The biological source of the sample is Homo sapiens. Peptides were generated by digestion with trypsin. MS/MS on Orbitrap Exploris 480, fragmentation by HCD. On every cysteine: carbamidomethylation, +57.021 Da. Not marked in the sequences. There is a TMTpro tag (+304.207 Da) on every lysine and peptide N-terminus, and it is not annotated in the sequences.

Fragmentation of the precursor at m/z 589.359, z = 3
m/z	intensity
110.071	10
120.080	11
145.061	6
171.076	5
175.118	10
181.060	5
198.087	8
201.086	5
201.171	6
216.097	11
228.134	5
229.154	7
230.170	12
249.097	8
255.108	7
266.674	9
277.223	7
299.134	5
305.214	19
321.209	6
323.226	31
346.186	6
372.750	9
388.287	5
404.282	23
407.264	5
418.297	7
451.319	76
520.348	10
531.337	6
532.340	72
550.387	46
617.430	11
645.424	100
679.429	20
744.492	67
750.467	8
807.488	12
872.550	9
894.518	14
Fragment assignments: 451.319 = y1, 550.387 = y2, 679.429 = y3, 750.467 = y4, 807.488 = y5, 894.518 = y6, 404.282 = b1, 532.340 = b2, 645.424 = b3, 744.492 = b4, 872.550 = b5, 617.430 = a3, 145.061 = internal-SG, 198.087 = internal-QS-H2O, 201.086 = internal-AE, 216.097 = internal-QS, 228.134 = internal-VQ, 305.214 = intact tag
Proposed sequence: VQLVQSGAEVK
Confidence: 99%
Modifications: only the fixed ones; Calculated monoisotopic mass: 1765.0595 Da; Observed mass: 1765.055 Da; Specificity: one end was not made by the enzyme; Stretches of unproven order: none